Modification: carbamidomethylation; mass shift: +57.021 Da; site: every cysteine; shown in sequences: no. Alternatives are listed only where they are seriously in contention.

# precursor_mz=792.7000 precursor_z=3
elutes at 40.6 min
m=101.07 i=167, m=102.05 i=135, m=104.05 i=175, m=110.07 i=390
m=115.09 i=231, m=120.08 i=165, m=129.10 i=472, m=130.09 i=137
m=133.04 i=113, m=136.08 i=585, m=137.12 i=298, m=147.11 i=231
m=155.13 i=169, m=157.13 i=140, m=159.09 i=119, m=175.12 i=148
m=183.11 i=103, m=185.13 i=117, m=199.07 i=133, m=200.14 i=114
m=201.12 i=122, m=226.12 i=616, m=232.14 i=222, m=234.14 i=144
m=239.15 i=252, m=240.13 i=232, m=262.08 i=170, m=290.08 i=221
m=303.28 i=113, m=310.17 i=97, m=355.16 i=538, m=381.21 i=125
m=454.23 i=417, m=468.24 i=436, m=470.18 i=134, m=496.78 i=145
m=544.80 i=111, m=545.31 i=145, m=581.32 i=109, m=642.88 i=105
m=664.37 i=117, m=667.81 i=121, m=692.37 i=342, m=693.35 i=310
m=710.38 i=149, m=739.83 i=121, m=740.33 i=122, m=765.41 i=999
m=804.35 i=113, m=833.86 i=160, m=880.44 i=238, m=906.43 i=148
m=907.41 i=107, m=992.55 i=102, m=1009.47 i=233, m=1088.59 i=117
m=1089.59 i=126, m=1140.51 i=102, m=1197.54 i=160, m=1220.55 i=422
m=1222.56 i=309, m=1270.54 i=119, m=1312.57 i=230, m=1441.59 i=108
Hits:
- QKPQEVPQEN(deam)GMEDPSISFSK (confident, 98%)
Modifications: deamidation on N10; Calculated monoisotopic mass: 2375.0951 Da; Mass error: -7.1 ppm; Explained intensity: 52%; From protein: Nucleolar protein 56 (NOP56, O00567); Neutral mass: 2375.078 Da
Peak labels: 147.11 [y1] | 234.14 [y2] | 381.21 [y3] | 468.24 [y4] | 581.32 [y5] | 765.41 [y7] | 880.44 [y8] | 1009.47 [y9] | 1140.51 [y10] | 1197.54 [y11] | 1312.57 [y12] | 1441.59 [y13] | 833.86 [y15++] | 710.38 [b6] | 129.10 [y1-H2O] | 130.09 [y1-NH3] | 239.15 [b2-H2O] | 240.13 [b2-NH3] | 120.08 [b2-H2O++] | 692.37 [b6-H2O] | 693.35 [b6-NH3] | 739.83 [b13-H2O++] | 740.33 [b13-NH3++] | 101.07 [a1] | 355.16 [int(PQE)] | 454.23 [int(PQEV)] | 470.18 [int(PQEN(deam))] | 102.05 [imm E] | 104.05 [imm M]

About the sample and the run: The sample material stems from Homo sapiens. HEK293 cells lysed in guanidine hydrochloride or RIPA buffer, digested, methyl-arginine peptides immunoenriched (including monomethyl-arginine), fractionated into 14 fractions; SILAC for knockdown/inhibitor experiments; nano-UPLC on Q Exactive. Conditions of this sample: strain: HEK293; material: cells; extract: total proteome; method: SILAC labelling; fraction: 09. The peptides come from proteins digested with trypsin. Fragmented using HCD.